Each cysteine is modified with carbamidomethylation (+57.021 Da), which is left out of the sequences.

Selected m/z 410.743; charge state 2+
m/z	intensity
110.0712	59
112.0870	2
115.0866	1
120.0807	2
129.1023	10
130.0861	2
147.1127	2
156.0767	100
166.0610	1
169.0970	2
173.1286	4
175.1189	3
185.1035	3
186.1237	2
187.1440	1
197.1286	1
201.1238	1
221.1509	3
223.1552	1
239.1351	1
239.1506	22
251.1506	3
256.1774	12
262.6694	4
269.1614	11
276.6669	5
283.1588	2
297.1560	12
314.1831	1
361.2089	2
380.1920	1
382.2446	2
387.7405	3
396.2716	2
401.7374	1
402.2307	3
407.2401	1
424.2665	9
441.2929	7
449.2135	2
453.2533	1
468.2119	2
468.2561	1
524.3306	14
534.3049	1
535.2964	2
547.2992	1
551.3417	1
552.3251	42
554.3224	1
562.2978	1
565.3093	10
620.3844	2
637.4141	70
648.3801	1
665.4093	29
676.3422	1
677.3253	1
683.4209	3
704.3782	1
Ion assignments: y1 (156.0767), y2 (269.1614), y4 (468.2561), y5 (565.3093), y5^2 (283.1588), y6^2 (361.2089), b2 (256.1774), b4 (424.2665), b5 (552.3251), b5^2 (276.6669), b6 (665.4093), y2-18 (251.1506), y3-17 (380.1920), y6-17 (704.3782), b2-17 (239.1506), b4-17 (407.2401), b5-17 (535.2964), b6-17 (648.3801), a4 (396.2716), a5 (524.3306), a6 (637.4141), p-18^2 (401.7374), p-17^2 (402.2307), internal-PA (169.0970), internal-PAQ (297.1560), internal-RPAQ (453.2533), imm. H (110.0712), imm. R-17 (112.0870)
Leading candidate: VRPAQLH (prob. 0.99)
Modifications: none | Formula: C36H61N13O9 | Monoisotopic mass: 819.4715 Da | Share of listed intensity explained: 85% | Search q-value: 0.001 | Neutral mass: 819.471 Da | Specificity: one end was not made by the enzyme | Stretches of unproven order: none

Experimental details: The protease here was trypsin. MS/MS on Orbitrap Exploris 480, fragmentation by HCD.